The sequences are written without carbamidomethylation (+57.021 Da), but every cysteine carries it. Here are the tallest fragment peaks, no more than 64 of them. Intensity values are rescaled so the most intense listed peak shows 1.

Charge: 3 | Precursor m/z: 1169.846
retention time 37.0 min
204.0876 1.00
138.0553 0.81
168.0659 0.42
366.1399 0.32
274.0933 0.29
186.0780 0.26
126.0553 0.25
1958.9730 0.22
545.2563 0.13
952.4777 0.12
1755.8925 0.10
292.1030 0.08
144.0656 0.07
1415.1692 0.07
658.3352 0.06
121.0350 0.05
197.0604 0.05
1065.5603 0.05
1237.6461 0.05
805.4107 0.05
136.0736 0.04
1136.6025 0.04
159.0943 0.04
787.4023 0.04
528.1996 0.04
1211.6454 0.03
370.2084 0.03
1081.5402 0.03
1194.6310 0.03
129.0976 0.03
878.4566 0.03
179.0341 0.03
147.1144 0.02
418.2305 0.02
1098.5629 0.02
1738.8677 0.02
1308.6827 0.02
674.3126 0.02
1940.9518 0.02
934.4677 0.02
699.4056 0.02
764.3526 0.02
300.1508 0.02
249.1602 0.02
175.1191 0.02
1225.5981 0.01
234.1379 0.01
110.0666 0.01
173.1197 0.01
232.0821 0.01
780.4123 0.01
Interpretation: YLGN[Glycan:HexNAc4Hex4NeuAc1]ATAIFFLPDEGK
Confidence: 0.90
Theoretical neutral mass: 3506.5121 Da; Matched intensity: 84%; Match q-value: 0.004; From protein: Alpha-1-antitrypsin (SERPINA1, P01009); Residues whose order the peaks leave open: Y1-A5, P12-G15
Fragment matches:
204.0876 1.00 "oxonium HexNAc"
138.0553 0.81 "oxonium HexNAc fragment"
168.0659 0.42 "oxonium HexNAc-2H2O"
366.1399 0.32 "oxonium HexHexNAc"
274.0933 0.29 "oxonium NeuAc-H2O"
186.0780 0.26 "oxonium HexNAc-H2O"
126.0553 0.25 "?"
1958.9730 0.22 "Y1+"
545.2563 0.13 "y5+"
952.4777 0.12 "y8+"
1755.8925 0.10 "Y0+"
292.1030 0.08 "oxonium NeuAc"
144.0656 0.07 "oxonium HexNAc fragment"
1415.1692 0.07 "?"
658.3352 0.06 "y6+"
121.0350 0.05 "?"
197.0604 0.05 "?"
1065.5603 0.05 "y9+"
1237.6461 0.05 "y11+"
805.4107 0.05 "y7+"
136.0736 0.04 "Imm-Y"
1136.6025 0.04 "y10+"
159.0943 0.04 "?"
787.4023 0.04 "b8-NH3+"
528.1996 0.04 "?"
1211.6454 0.03 "b11+"
370.2084 0.03 "?"
1081.5402 0.03 "b10-NH3+"
1194.6310 0.03 "?"
129.0976 0.03 "?"
878.4566 0.03 "Y0++"
179.0341 0.03 "?"
147.1144 0.02 "y1+"
418.2305 0.02 "?"
1098.5629 0.02 "b10+"
1738.8677 0.02 "?"
1308.6827 0.02 "?"
674.3126 0.02 "b7-NH3+"
1940.9518 0.02 "?"
934.4677 0.02 "b9-NH3+"
699.4056 0.02 "?"
764.3526 0.02 "?"
300.1508 0.02 "?"
249.1602 0.02 "a2+"
175.1191 0.02 "?"
1225.5981 0.01 "?"
234.1379 0.01 "?"
110.0666 0.01 "?"
173.1197 0.01 "?"
232.0821 0.01 "?"
780.4123 0.01 "?"

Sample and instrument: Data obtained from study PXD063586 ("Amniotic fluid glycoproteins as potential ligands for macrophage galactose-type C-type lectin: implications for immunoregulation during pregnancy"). The sample material stems from Homo sapiens. Recorded for this sample: material: amniotic fluid. Digestion: trypsin. Acquisition instrument: Orbitrap Exploris 480.